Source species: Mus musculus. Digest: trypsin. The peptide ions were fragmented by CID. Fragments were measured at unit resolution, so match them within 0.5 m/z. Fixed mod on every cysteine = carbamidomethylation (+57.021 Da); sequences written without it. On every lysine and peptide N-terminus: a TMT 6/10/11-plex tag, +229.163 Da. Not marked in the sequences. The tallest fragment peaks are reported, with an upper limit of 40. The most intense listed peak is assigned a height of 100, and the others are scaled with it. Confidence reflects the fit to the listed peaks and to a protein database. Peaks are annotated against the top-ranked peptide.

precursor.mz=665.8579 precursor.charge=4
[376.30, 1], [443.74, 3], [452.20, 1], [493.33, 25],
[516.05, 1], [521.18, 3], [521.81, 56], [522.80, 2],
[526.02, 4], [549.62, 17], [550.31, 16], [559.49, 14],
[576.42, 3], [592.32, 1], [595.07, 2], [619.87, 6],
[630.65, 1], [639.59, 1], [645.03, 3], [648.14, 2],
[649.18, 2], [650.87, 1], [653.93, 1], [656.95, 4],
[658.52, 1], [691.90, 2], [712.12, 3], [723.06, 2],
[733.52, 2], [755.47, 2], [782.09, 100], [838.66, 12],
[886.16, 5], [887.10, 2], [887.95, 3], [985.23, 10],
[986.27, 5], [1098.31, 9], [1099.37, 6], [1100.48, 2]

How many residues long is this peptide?
A total of 19 residues.

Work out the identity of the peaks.
y9++ = 619.87, y12+++ = 521.81, y13++ = 838.66, y13+++ = 559.49, y14++ = 887.95, b4 = 723.06, b5 = 886.16, b6 = 985.23, b7 = 1098.31, b7++ = 549.62, b10++ = 712.12, y12++ or y18+++ = 782.09, b5 isotope = 887.10

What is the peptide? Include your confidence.
SQYDYVLPQVSFTAVGYHK - confident